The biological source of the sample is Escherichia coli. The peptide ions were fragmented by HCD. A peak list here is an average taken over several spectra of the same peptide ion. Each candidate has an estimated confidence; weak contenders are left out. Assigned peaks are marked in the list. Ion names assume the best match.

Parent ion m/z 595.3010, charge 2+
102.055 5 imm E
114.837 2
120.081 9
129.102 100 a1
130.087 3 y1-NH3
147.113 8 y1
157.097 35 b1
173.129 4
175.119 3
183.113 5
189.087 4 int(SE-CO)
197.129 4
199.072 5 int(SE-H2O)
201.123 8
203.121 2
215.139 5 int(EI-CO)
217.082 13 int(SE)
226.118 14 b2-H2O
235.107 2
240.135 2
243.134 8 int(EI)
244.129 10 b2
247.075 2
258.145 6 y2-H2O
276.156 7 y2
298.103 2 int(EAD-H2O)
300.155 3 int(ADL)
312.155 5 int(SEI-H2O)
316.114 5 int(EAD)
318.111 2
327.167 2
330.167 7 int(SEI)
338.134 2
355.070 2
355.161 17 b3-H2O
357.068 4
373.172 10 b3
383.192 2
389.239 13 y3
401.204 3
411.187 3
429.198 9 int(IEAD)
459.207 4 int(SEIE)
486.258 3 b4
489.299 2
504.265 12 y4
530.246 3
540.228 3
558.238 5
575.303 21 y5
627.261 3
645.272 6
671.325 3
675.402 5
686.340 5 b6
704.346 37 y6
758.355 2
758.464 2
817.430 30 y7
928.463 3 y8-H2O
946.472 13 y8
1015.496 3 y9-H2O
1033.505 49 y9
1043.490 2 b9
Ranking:
1. [Carbamyl]-ISEIEADLEK	99%
PTMs: carbamylation on the N-terminus
Formula: C50H84N12O21
Calculated monoisotopic mass: 1188.5874 Da
Matched intensity: 84%
Bonds covered: 9 of 9
Protein match: UPF0325 protein YaeH (yaeH, P62768)